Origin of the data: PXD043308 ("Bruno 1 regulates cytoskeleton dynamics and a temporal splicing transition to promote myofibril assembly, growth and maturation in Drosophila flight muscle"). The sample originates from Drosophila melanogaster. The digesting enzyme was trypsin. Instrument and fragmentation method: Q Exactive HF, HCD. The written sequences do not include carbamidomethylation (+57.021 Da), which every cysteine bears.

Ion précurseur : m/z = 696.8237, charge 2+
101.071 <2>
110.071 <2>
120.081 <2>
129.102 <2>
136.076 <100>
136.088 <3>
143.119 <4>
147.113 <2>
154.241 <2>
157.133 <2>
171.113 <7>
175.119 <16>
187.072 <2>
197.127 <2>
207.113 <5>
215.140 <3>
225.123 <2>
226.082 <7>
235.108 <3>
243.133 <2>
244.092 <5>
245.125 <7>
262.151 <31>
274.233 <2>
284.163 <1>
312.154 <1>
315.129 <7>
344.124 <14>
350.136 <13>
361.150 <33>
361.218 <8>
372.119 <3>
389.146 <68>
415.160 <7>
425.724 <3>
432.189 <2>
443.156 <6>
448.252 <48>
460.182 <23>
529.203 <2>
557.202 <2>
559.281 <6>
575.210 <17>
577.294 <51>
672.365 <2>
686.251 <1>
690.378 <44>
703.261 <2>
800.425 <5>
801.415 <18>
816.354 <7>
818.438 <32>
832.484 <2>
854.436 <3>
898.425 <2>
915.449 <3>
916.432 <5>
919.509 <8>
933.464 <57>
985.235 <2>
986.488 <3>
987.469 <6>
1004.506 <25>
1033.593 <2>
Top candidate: (-17.03)-QNYADQLESVSR
Confidence in the match: 99%
Molecular formula: C58H89N17O23
Calculated monoisotopic mass: 1391.6317 Da
Cleavages seen: 10 of 11
Species: Drosophila melanogaster
Observed mass: 1391.633 Da
Peak identities: 136.076 = immonium Y, 389.146 = b3, 933.464 = y8, 577.294 = y5, 448.252 = y4, 690.378 = y6, 361.150 = a3, 818.438 = y7, 262.151 = y2, 1004.506 = y9, 460.182 = b4, 801.415 = y7-NH3, 575.210 = b5, 175.119 = y1, 350.136 = internal-YAD, 361.218 = y3, 315.129 = internal-ADQ, 245.125 = y2-NH3, 226.082 = b2, 816.354 = b7, 559.281 = y5-H2O, 443.156 = b4-NH3, 987.469 = y9-NH3, 916.432 = y8-NH3, 207.113 = internal-YA-CO, 244.092 = internal-DQ, 800.425 = y7-H2O, 235.108 = internal-YA, 372.119 = b3-NH3, 986.488 = y9-H2O, 915.449 = y8-H2O, 215.140 = internal-LE-CO, 243.133 = internal-LE, 225.123 = internal-LE-H2O, 703.261 = b6, 557.202 = b5-H2O, 672.365 = y6-H2O, 101.071 = immonium Q, 187.072 = internal-AD, 432.189 = a4